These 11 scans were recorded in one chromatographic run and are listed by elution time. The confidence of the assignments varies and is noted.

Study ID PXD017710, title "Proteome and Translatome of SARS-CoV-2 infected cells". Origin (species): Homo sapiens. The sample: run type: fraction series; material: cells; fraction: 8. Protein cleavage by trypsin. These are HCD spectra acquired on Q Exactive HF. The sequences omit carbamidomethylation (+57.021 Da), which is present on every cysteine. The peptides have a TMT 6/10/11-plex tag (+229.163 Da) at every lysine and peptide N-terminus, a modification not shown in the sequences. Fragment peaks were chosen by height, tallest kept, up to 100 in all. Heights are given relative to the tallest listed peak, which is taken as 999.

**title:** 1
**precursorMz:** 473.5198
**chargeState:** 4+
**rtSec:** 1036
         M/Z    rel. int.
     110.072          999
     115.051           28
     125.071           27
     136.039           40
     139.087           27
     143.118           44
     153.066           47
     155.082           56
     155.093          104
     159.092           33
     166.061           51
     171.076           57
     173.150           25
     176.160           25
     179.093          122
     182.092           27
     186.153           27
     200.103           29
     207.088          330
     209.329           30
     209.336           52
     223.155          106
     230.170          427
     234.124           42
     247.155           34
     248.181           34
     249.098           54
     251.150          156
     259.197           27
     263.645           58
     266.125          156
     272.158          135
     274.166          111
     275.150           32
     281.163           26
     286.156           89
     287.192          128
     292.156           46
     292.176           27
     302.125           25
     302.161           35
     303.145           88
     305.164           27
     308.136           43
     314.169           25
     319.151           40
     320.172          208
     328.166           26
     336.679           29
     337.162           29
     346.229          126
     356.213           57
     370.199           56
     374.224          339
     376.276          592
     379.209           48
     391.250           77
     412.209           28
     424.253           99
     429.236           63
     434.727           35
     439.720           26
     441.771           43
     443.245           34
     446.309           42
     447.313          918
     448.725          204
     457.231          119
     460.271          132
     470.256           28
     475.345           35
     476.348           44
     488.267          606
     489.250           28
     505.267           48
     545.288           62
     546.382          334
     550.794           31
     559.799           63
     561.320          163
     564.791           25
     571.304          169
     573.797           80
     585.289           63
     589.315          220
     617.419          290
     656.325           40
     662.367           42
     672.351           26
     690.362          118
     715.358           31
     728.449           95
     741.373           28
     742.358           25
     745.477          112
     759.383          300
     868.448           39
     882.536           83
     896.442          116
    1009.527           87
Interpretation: unassigned

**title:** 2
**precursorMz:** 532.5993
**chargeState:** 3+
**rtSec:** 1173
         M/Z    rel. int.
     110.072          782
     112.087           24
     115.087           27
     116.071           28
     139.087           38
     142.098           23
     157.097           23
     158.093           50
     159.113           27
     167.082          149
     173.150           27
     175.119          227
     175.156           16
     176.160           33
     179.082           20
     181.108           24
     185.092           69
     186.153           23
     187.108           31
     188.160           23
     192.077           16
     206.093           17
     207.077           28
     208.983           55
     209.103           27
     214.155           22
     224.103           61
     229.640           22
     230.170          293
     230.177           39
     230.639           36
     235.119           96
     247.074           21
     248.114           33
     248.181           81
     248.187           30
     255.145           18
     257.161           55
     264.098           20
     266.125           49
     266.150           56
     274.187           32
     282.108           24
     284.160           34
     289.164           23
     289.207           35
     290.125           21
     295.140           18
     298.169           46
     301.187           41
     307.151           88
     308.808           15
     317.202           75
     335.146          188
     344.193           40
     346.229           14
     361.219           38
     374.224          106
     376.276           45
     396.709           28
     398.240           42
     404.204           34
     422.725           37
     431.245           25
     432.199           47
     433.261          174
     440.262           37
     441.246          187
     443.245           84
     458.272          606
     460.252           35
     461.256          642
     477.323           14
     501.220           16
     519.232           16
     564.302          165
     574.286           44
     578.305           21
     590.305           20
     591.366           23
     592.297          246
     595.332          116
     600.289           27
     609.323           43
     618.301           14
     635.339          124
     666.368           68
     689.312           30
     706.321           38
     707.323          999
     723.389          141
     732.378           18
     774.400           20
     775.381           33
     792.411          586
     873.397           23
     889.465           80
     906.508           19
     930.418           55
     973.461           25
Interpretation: SGSMDPS(-h2o)GAHPSVR
Confidence in the match: 90%
Competing matches: none found
Calculated monoisotopic mass: 1594.7725 Da
Protein match: KH domain-containing, RNA-binding, signal transduction-associated protein 1 (KHDRBS1, Q07666)
Position in protein: 18-31
Stretches of unproven order: none
Peak labels: imm(H) at 110.072, imm(R-NH3) at 112.087, int(PS(-h2o)-CO) at 139.087, int(PS-CO) at 157.097, y1-NH3 at 158.093, int(SV-CO) at 159.113, int(PS(-h2o)) at 167.082, y1 at 175.119, int(AH-CO) at 181.108, int(PS) at 185.092, int(SV) at 187.108, int(PS(-h2o)G-H2O) at 206.093, int(AH) at 209.103, int(PS(-h2o)G) at 224.103, y4(2+) at 229.640, cleaved tag at 230.170, int(HP) at 235.119, int(MD) at 247.074, y2-NH3 at 257.161, int(DPS(-h2o)-H2O) at 264.098, int(GAH) at 266.125, int(PSV-H2O) at 266.150, y2 at 274.187, int(DPS(-h2o)) at 282.108, int(PSV) at 284.160, y5-H2O(2+) at 289.164, a1 at 289.207, int(PS(-h2o)GA) at 295.140, y5(2+) at 298.169, b1 at 317.202, int(S(-h2o)GAH) at 335.146, y3-NH3 at 344.193, a2 at 346.229, y3 at 361.219, b2 at 374.224, y8(2+) at 396.709, int(PS(-h2o)GAH) at 432.199, a3 at 433.261, y4-H2O at 440.262, y4-NH3 at 441.246, b3-H2O at 443.245, y4 at 458.272, b3 at 461.256, a4 at 564.302, b4-H2O at 574.286, y5-NH3 at 578.305, b4 at 592.297, y5 at 595.332, y6 at 666.368, b5-H2O at 689.312, b5 at 707.323, y7 at 723.389, y8-H2O at 774.400, y8-NH3 at 775.381, y8 at 792.411, b7 at 873.397, y9 at 889.465, b8 at 930.418

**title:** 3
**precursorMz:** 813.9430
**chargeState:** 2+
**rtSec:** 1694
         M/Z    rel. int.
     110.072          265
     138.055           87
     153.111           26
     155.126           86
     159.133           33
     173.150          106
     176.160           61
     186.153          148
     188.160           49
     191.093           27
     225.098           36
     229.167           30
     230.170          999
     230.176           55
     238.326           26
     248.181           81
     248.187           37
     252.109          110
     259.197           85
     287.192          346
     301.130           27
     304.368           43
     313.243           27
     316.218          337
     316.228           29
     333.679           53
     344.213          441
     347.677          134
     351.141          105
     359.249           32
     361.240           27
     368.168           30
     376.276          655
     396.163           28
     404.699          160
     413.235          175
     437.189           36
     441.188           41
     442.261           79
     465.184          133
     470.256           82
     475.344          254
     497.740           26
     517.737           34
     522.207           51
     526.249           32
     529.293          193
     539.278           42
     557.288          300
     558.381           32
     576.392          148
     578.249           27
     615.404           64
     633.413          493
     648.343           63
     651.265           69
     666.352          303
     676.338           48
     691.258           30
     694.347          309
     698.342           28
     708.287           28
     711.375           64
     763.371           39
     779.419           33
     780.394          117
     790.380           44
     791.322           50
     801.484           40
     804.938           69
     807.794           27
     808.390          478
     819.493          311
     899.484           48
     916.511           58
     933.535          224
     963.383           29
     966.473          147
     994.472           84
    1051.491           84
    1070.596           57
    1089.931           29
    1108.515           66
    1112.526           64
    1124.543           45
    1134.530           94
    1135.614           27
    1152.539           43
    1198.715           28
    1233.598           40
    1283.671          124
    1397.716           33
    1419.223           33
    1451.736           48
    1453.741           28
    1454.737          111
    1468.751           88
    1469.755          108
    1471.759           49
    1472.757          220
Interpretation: GGS(-h2o)GSHNWGTVK
Confidence in the match: 90%
Competing matches: none found
Calculated monoisotopic mass: 1625.8680 Da
Protein match: SERPINE1 mRNA-binding protein 1 (SERBP1, Q8NC51)
Position in protein: 217-228
Stretches of unproven order: none
Peak labels: imm(H) at 110.072, int(SH) at 225.098, cleaved tag at 230.170, int(HN) at 252.109, a1 at 259.197, b1 at 287.192, int(NW) at 301.130, a2 at 316.218, b2 at 344.213, b6(2+) at 347.677, int(S(-h2o)GSH) at 351.141, y1-NH3 at 359.249, y1 at 376.276, int(GSHN) at 396.163, b7(2+) at 404.699, b3 at 413.235, a4 at 442.261, b4 at 470.256, y2 at 475.344, b8(2+) at 497.740, b9-NH3(2+) at 517.737, b9(2+) at 526.249, a5 at 529.293, b5-H2O at 539.278, b5 at 557.288, y3-H2O at 558.381, y3 at 576.392, y4-H2O at 615.404, y4 at 633.413, a6 at 666.352, b6-H2O at 676.338, b6 at 694.347, a7 at 780.394, b7-H2O at 790.380, y5-H2O at 801.484, parent-H2O(2+) at 804.938, b7 at 808.390, y5 at 819.493, y6-NH3 at 916.511, y6 at 933.535, a8 at 966.473, b8 at 994.472, b9 at 1051.491, y7 at 1070.596, a10 at 1124.543, b10-H2O at 1134.530, b10 at 1152.539, b11-H2O at 1233.598, y10 at 1283.671

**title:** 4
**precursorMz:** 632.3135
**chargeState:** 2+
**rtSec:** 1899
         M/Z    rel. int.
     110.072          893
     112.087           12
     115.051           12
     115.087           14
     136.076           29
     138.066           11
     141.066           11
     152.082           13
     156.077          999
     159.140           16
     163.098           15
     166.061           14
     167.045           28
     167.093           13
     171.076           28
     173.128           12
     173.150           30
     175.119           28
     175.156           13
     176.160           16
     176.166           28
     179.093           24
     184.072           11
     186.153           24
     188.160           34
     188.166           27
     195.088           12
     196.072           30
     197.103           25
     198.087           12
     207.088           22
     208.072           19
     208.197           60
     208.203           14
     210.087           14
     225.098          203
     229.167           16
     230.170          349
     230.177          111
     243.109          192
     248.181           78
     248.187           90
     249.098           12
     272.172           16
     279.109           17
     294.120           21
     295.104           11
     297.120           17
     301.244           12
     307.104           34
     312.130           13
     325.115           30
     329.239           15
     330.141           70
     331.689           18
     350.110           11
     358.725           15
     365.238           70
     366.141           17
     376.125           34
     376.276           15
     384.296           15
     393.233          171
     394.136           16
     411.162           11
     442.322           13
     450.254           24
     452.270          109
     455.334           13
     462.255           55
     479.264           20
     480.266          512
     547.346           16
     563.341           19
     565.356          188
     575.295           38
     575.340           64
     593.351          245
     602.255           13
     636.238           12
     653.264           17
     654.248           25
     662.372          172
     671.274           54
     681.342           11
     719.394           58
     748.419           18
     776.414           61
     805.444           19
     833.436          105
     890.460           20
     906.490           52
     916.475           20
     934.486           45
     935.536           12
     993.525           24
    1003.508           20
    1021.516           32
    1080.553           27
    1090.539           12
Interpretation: YSLS(-h2o)GGGTSSH
Confidence in the match: 90%
Competing matches: none found
Calculated monoisotopic mass: 1262.6094 Da
Protein match: Serine/threonine-protein kinase 24 (STK24, Q9Y6E0)
Position in protein: 433-443
Stretches of unproven order: none
Peak labels: imm(H) at 110.072, int(GG) at 115.051, imm(Y) at 136.076, y1-H2O at 138.066, y1 at 156.077, int(S(-h2o)GG-H2O) at 166.061, int(S(-h2o)GG) at 184.072, y2-H2O at 225.098, cleaved tag at 230.170, y2 at 243.109, y3-H2O at 312.130, y3 at 330.141, a1 at 365.238, b1 at 393.233, a2 at 452.270, b2-H2O at 462.255, b2 at 480.266, a3 at 565.356, b3-H2O at 575.340, b3 at 593.351, y7 at 602.255, y8-H2O at 653.264, b4 at 662.372, y8 at 671.274, b5 at 719.394, a6 at 748.419, b6 at 776.414, a7 at 805.444, b7 at 833.436, a8 at 906.490, b8-H2O at 916.475, b8 at 934.486, a9 at 993.525, b9-H2O at 1003.508, b9 at 1021.516, b10-H2O at 1090.539

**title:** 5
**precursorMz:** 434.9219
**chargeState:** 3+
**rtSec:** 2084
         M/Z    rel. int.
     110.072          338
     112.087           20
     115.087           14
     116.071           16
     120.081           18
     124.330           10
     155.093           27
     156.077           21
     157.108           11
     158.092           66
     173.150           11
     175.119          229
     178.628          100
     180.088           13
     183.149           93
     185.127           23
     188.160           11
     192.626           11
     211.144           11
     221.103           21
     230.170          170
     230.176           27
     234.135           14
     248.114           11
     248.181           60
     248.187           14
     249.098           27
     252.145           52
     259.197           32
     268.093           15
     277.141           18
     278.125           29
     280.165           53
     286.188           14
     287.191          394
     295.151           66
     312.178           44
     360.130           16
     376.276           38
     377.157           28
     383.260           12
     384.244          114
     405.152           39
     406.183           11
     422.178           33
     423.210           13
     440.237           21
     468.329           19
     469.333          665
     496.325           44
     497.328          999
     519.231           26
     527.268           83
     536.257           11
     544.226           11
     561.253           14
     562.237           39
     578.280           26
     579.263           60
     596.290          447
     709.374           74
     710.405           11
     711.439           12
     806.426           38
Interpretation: GPLPLS(-h2o)SQHR
Confidence in the match: 90%
Competing matches: none found
Calculated monoisotopic mass: 1301.7407 Da
Protein match: Matrin-3 (MATR3, P43243)
Position in protein: 93-102
Stretches of unproven order: none
Peak labels: imm(H) at 110.072, imm(R-NH3) at 112.087, y1-H2O at 157.108, y1-NH3 at 158.092, y1 at 175.119, int(PL-CO) at 183.149, int(PL) at 211.144, cleaved tag at 230.170, a1 at 259.197, int(PLS(-h2o)) at 280.165, b1 at 287.191, y2-NH3 at 295.151, y2 at 312.178, b2 at 384.244, int(S(-h2o)SQH) at 422.178, y3-NH3 at 423.210, y3 at 440.237, a3 at 469.333, b3 at 497.328, y4 at 527.268, y5-H2O at 578.280, y5-NH3 at 579.263, y5 at 596.290, y6 at 709.374, y7 at 806.426

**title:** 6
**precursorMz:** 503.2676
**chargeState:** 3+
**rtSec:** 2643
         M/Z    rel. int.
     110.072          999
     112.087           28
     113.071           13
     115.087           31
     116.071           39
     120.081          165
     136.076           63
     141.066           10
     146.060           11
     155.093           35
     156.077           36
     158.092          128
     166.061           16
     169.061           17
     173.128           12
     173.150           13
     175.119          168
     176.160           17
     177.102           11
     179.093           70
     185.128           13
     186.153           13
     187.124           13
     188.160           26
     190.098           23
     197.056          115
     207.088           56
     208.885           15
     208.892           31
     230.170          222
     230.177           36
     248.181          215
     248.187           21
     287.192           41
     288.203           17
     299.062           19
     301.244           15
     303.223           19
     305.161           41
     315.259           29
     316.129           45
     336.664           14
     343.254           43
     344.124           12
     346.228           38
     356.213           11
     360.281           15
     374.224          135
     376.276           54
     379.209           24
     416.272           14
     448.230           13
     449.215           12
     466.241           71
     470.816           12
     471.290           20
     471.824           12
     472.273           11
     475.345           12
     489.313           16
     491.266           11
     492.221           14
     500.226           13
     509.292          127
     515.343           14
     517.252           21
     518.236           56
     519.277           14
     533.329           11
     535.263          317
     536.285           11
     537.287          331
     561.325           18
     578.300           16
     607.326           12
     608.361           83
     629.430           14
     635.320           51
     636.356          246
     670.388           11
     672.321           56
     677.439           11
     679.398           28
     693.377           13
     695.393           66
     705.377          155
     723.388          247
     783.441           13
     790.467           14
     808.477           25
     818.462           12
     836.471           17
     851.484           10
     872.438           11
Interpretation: GSYVSIHS(-h2o)SGFR
Confidence in the match: 90%
Competing matches: none found
Calculated monoisotopic mass: 1506.7782 Da
Stretches of unproven order: G10-F11
Peak labels: imm(H) at 110.072, imm(R-NH3) at 112.087, imm(F) at 120.081, imm(Y) at 136.076, y1-NH3 at 158.092, y1 at 175.119, int(HS(-h2o)-CO) at 179.093, int(HS(-h2o)) at 207.088, cleaved tag at 230.170, b1 at 287.192, y2-NH3 at 305.161, y6(2+) at 336.664, a2 at 346.228, b2-H2O at 356.213, b2 at 374.224, y3 at 379.209, y4-H2O at 448.230, y4-NH3 at 449.215, y4 at 466.241, a3 at 509.292, y5-H2O at 517.252, y5-NH3 at 518.236, b3-H2O at 519.277, y5 at 535.263, b3 at 537.287, a4 at 608.361, b4 at 636.356, y6 at 672.321, a5 at 695.393, b5-H2O at 705.377, b5 at 723.388, a6 at 808.477, b6-H2O at 818.462, b6 at 836.471, y8 at 872.438

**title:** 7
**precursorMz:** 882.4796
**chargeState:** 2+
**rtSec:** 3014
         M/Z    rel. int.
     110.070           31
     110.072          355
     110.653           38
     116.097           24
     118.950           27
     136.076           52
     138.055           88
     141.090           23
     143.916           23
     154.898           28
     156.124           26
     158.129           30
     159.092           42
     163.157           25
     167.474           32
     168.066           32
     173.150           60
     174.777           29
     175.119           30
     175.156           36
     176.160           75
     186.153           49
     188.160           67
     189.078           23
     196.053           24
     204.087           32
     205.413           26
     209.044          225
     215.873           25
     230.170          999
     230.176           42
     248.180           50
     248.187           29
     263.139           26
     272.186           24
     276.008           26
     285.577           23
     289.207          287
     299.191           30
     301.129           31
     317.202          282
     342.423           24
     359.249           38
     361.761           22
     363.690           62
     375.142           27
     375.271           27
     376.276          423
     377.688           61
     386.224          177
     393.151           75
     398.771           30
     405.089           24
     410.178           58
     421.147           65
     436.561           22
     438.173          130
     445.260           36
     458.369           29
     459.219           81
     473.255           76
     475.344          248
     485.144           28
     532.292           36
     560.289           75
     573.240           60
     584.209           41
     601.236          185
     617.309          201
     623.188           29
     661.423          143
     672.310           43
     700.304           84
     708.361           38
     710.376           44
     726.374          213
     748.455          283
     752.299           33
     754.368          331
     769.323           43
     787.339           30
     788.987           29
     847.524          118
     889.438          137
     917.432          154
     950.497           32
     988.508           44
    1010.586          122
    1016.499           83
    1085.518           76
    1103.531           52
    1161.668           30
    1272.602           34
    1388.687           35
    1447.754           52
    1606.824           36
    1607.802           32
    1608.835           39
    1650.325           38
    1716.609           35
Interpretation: SS(-h2o)SSGHYVSWVK
Confidence in the match: 35%
Competing matches: SSSS(-h2o)GHYVSWVK (30%); SSS(-h2o)SGHYVSWVK (25%)
The site of the modification is ambiguous.
Protein match: Ubiquitin carboxyl-terminal hydrolase 14 (USP14, P54578)
Position in protein: 430-441
Peak labels for the leading candidate: imm(H) at 110.072, imm(Y) at 136.076, imm(W) at 159.092, cleaved tag at 230.170, int(YV) at 263.139, a1 at 289.207, int(HY) at 301.129, b1 at 317.202, y1-NH3 at 359.249, y1 at 376.276, b6(2+) at 377.688, b2 at 386.224, a3 at 445.260, b7(2+) at 459.219, b3 at 473.255, y2 at 475.344, a4 at 532.292, b4 at 560.289, b5 at 617.309, y3 at 661.423, a6 at 726.374, y4 at 748.455, b6 at 754.368, y5 at 847.524, a7 at 889.438, b7 at 917.432, a8 at 988.508, y6 at 1010.586, b8 at 1016.499, b9-H2O at 1085.518, b9 at 1103.531, b11 at 1388.687, y11 at 1447.754

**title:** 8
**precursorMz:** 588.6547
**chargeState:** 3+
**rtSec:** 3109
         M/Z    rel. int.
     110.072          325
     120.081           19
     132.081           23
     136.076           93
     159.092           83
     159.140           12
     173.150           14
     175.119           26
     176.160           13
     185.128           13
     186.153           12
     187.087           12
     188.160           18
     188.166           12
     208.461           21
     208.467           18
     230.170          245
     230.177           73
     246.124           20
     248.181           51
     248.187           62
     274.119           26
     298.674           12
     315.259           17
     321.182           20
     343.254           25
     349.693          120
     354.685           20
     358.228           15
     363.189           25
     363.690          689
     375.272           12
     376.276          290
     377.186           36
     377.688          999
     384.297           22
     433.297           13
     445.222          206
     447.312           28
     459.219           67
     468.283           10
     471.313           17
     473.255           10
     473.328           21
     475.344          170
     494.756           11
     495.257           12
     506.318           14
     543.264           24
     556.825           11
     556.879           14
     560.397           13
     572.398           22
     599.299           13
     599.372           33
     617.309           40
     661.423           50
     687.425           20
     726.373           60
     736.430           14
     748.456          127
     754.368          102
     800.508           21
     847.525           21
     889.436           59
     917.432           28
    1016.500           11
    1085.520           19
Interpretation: S(-h2o)SSSGHYVSWVK
Confidence in the match: 25%
Competing matches: SS(-h2o)SSGHYVSWVK (25%); SSS(-h2o)SGHYVSWVK (20%); SSSS(-h2o)GHYVSWVK (20%)
The site of the modification is ambiguous.
Protein match: Ubiquitin carboxyl-terminal hydrolase 14 (USP14, P54578)
Position in protein: 430-441
Peak labels for the leading candidate: imm(H) at 110.072, imm(Y) at 136.076, imm(W) at 159.092, cleaved tag at 230.170, int(SW-CO) at 246.124, int(SW) at 274.119, a2 at 358.228, y1 at 376.276, b6(2+) at 377.688, b7(2+) at 459.219, b3 at 473.255, y2 at 475.344, b9-H2O(2+) at 543.264, b5-H2O at 599.299, b5 at 617.309, y3 at 661.423, a6 at 726.373, y4 at 748.456, b6 at 754.368, y5 at 847.525, a7 at 889.436, b7 at 917.432, b8 at 1016.500, b9-H2O at 1085.520

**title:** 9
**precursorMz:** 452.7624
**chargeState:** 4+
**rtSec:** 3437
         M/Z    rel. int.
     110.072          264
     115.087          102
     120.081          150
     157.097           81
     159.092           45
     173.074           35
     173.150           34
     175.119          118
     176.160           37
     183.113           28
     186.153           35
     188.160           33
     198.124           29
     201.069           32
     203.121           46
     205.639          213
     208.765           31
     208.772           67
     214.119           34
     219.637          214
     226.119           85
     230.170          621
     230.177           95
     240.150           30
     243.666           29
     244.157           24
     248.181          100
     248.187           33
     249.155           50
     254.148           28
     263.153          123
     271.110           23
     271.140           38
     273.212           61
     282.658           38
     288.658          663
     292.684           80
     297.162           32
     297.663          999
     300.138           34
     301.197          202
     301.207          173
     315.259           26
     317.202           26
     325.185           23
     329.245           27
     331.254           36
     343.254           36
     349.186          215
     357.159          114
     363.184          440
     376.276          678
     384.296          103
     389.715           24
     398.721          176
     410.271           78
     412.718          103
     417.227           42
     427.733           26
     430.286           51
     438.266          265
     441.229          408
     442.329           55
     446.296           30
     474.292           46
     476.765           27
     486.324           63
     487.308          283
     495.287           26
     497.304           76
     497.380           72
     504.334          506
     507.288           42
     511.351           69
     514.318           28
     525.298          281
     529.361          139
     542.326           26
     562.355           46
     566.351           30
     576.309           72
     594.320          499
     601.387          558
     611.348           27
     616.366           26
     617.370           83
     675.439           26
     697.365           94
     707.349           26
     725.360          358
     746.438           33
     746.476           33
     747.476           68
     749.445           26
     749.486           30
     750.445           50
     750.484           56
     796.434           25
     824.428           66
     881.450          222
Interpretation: AHSS(-h2o)MVGVNLPQK
Confidence in the match: 85%
Competing matches: none found
Calculated monoisotopic mass: 1807.0180 Da
Protein match: Phosphoglycerate kinase 1 (PGK1, P00558)
Position in protein: 172-184
Stretches of unproven order: V8-L10
Peak labels: imm(H) at 110.072, int(VG) at 157.097, int(S(-h2o)M-CO) at 173.074, int(PQ-CO) at 198.124, int(S(-h2o)M) at 201.069, int(VN) at 214.119, b2(2+) at 219.637, int(PQ) at 226.119, cleaved tag at 230.170, y2-NH3(2+) at 244.157, b3-H2O(2+) at 254.148, b3(2+) at 263.153, int(GVN) at 271.140, a1 at 273.212, b4-H2O(2+) at 288.658, y3-NH3(2+) at 292.684, b4(2+) at 297.663, int(S(-h2o)MV) at 300.138, y3(2+) at 301.197, b1 at 301.207, int(NLP) at 325.185, int(S(-h2o)MVG) at 357.159, b5(2+) at 363.184, y1 at 376.276, a2 at 410.271, b6(2+) at 412.718, b2 at 438.266, b7(2+) at 441.229, y2-H2O at 486.324, y2-NH3 at 487.308, a3 at 497.304, y2 at 504.334, b3-H2O at 507.288, b3 at 525.298, b4-H2O at 576.309, b4 at 594.320, y3 at 601.387, a5 at 697.365, b5-H2O at 707.349, b5 at 725.360, a6 at 796.434, b6 at 824.428, b7 at 881.450

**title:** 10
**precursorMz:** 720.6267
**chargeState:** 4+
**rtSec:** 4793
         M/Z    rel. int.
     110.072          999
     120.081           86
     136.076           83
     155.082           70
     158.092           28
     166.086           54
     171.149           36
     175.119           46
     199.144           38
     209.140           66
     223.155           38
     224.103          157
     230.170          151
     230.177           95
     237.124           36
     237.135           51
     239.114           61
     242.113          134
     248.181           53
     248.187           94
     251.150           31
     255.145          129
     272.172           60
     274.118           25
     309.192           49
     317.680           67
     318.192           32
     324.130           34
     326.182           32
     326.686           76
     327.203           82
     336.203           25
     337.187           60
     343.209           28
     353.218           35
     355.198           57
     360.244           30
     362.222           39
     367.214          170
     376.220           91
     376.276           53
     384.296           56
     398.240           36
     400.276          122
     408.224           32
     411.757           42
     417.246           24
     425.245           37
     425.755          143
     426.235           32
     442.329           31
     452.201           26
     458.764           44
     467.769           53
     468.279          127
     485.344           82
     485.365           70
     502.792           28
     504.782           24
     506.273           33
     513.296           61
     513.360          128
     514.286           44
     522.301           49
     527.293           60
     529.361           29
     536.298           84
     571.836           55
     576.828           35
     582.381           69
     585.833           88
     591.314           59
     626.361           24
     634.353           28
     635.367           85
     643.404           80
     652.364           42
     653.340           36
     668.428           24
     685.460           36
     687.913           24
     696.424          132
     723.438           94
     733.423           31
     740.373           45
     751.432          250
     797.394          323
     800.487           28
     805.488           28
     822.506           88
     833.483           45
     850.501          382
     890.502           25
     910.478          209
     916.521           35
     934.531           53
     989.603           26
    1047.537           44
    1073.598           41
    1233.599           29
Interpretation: LGIS(-h2o)NHTHVVVYDGEHLGSFYAPR
Confidence in the match: 90%
Competing matches: none found
Calculated monoisotopic mass: 2878.4718 Da
Protein match: Thiosulfate sulfurtransferase (TST, Q16762)
Position in protein: 88-111
Stretches of unproven order: L1-G2, V11-D13, G14-E15
Peak labels: imm(H) at 110.072, imm(F) at 120.081, imm(Y) at 136.076, y1-NH3 at 158.092, int(VV-CO) at 171.149, y1 at 175.119, int(VV) at 199.144, int(HV-CO) at 209.140, int(HL-CO) at 223.155, cleaved tag at 230.170, int(HV) at 237.135, int(HT) at 239.114, int(HL) at 251.150, y2-NH3 at 255.145, y2 at 272.172, int(GEH) at 324.130, y3-NH3 at 326.182, int(HVV) at 336.203, y3 at 343.209, b2 at 400.276, b6(2+) at 417.246, b7-H2O(2+) at 458.764, b7(2+) at 467.769, a3 at 485.365, y4 at 506.273, b3 at 513.360, b8-H2O(2+) at 527.293, b8(2+) at 536.298, b9-H2O(2+) at 576.828, b4 at 582.381, b9(2+) at 585.833, b10-H2O(2+) at 626.361, b10(2+) at 635.367, y5 at 653.340, a5 at 668.428, b5 at 696.424, y6 at 740.373, y7 at 797.394, a6 at 805.488, b6 at 833.483, y8 at 910.478, b7-H2O at 916.521, b7 at 934.531, y9 at 1047.537, y11 at 1233.599

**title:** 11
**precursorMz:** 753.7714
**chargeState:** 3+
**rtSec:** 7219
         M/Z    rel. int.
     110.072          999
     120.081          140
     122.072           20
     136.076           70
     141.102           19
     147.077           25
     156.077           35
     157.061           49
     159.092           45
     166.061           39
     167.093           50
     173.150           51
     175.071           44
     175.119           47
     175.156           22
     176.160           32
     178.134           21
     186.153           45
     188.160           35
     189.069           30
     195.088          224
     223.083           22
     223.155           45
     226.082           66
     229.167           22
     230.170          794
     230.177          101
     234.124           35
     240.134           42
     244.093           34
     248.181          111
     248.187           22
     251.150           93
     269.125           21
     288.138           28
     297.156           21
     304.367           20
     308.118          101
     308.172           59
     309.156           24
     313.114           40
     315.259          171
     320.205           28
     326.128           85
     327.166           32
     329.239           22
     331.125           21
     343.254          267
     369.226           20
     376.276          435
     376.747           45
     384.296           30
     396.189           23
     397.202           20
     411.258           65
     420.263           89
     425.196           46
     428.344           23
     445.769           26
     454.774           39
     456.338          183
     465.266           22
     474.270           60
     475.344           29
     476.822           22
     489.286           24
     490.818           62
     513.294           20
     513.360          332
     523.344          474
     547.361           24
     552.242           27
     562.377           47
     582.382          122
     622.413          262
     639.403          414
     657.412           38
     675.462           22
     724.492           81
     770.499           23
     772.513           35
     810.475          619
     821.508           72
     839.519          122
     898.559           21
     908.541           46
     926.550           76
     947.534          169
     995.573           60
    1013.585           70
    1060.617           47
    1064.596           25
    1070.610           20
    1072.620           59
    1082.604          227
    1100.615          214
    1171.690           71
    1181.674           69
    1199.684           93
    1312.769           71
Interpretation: none found